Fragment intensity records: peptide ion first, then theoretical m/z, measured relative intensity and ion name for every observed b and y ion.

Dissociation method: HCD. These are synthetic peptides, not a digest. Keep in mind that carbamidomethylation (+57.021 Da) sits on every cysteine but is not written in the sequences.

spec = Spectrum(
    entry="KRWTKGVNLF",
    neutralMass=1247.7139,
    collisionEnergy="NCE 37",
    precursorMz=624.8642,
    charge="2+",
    peakList=[(166.086, 98, "y1"), (279.170, 35, "y2"), (285.203, 33, "b2"), (350.716, 27, "b5(2+)"), (379.227, 23, "b6(2+)"), (428.761, 60, "b7(2+)"), (485.783, 100, "b8(2+)"), (542.325, 56, "b9(2+)"), (572.330, 35, "b4"), (677.398, 13, "y6"), (700.425, 75, "b5"), (757.447, 52, "b6"), (856.515, 75, "b7"), (970.558, 79, "b8")]
)

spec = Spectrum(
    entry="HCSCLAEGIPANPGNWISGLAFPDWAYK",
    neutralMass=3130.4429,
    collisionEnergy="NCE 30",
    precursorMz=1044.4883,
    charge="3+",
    peakList=[(147.113, 7, "y1"), (298.097, 8, "b2"), (310.176, 8, "y2"), (381.213, 9, "y3"), (567.293, 15, "y4"), (658.244, 8, "b5"), (682.320, 2, "y5"), (729.281, 11, "b6"), (779.372, 53, "y6"), (858.323, 16, "b7"), (882.883, 11, "b16(2+)"), (911.452, 11, "y16(2+)"), (915.345, 30, "b8"), (926.441, 30, "y7"), (997.478, 23, "y8"), (1028.429, 100, "b9"), (1052.518, 9, "y19(2+)"), (1110.562, 7, "y9"), (1167.583, 18, "y10"), (1196.519, 7, "b11"), (1254.615, 42, "y11"), (1310.562, 25, "b12"), (1367.699, 15, "y12")]
)

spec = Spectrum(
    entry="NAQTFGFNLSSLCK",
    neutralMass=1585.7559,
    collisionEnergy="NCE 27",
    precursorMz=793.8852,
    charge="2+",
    peakList=[(147.113, 16, "y1"), (186.087, 24, "b2"), (307.143, 27, "y2"), (314.146, 56, "b3"), (415.194, 32, "b4"), (420.228, 11, "y3"), (507.260, 25, "y4"), (562.262, 5, "b5"), (586.792, 4, "y10(2+)"), (594.292, 36, "y5"), (619.283, 9, "b6"), (637.316, 2, "y11(2+)"), (701.345, 14, "y12(2+)"), (707.376, 18, "y6"), (736.864, 5, "y13(2+)"), (766.352, 4, "b7"), (821.419, 38, "y7"), (880.395, 1, "b8"), (968.487, 23, "y8"), (993.479, 4, "b9"), (1025.508, 100, "y9"), (1080.511, 1, "b10"), (1172.577, 71, "y10"), (1273.625, 79, "y11"), (1401.683, 11, "y12"), (1440.658, 2, "b13")]
)

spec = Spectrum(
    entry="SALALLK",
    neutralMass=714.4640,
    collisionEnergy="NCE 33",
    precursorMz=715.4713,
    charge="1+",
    peakList=[(147.113, 13, "y1"), (260.197, 25, "y2"), (272.160, 49, "b3"), (343.198, 100, "b4"), (373.281, 23, "y3"), (444.318, 19, "y4"), (456.282, 44, "b5"), (569.366, 5, "b6")]
)

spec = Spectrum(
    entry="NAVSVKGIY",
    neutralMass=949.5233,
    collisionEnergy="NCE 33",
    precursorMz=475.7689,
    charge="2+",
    peakList=[(182.081, 50, "y1"), (186.087, 100, "b2"), (285.156, 54, "b3"), (295.165, 3, "y2"), (372.188, 4, "b4"), (480.282, 79, "y4"), (579.350, 19, "y5"), (656.373, 19, "b7"), (666.382, 65, "y6"), (765.451, 32, "y7"), (769.457, 6, "b8"), (836.488, 5, "y8")]
)

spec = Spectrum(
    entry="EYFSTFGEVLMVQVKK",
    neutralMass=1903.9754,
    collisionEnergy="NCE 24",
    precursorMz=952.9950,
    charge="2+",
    peakList=[(147.113, 10, "y1"), (275.208, 21, "y2"), (293.113, 27, "b2"), (374.276, 8, "y3"), (440.182, 16, "b3"), (502.335, 48, "y4"), (601.403, 25, "y5"), (628.261, 5, "b5"), (732.444, 25, "y6"), (733.408, 33, "y13(2+)"), (806.942, 59, "y14(2+)"), (845.528, 29, "y7"), (888.474, 10, "y15(2+)"), (1060.462, 6, "b9"), (1073.639, 10, "y9"), (1130.660, 100, "y10"), (1173.546, 6, "b10"), (1277.729, 52, "y11"), (1378.776, 22, "y12"), (1465.808, 16, "y13")]
)

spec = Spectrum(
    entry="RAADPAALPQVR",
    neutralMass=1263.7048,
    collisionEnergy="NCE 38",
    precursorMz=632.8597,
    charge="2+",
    peakList=[(175.119, 14, "y1"), (274.187, 2, "y2"), (299.183, 4, "b3"), (327.172, 1, "b7(2+)"), (414.210, 100, "b4"), (499.299, 8, "y4"), (582.299, 2, "b6"), (612.383, 3, "y5"), (653.337, 10, "b7"), (683.420, 3, "y6"), (754.457, 2, "y7"), (766.421, 12, "b8"), (851.510, 97, "y8"), (966.537, 1, "y9"), (991.532, 3, "b10"), (1037.574, 2, "y10"), (1108.611, 3, "y11")]
)

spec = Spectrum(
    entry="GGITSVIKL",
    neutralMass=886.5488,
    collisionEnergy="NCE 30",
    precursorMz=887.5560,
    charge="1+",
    peakList=[(228.134, 25, "b3"), (260.197, 71, "y2"), (329.182, 55, "b4"), (373.281, 43, "y3"), (416.214, 37, "b5"), (472.349, 16, "y4"), (515.282, 100, "b6"), (559.381, 27, "y5"), (628.366, 29, "b7"), (660.429, 12, "y6")]
)

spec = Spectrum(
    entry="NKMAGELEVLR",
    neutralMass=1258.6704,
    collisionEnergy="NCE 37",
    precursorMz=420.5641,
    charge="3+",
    peakList=[(175.119, 90, "y1"), (243.145, 16, "b2"), (288.203, 41, "y2"), (374.186, 11, "b3"), (387.271, 83, "y3"), (445.223, 5, "b4"), (502.244, 12, "b5"), (516.314, 100, "y4"), (629.398, 25, "y5"), (631.287, 21, "b6"), (744.371, 2, "b7"), (758.441, 2, "y6"), (815.462, 2, "y7"), (886.499, 3, "y8")]
)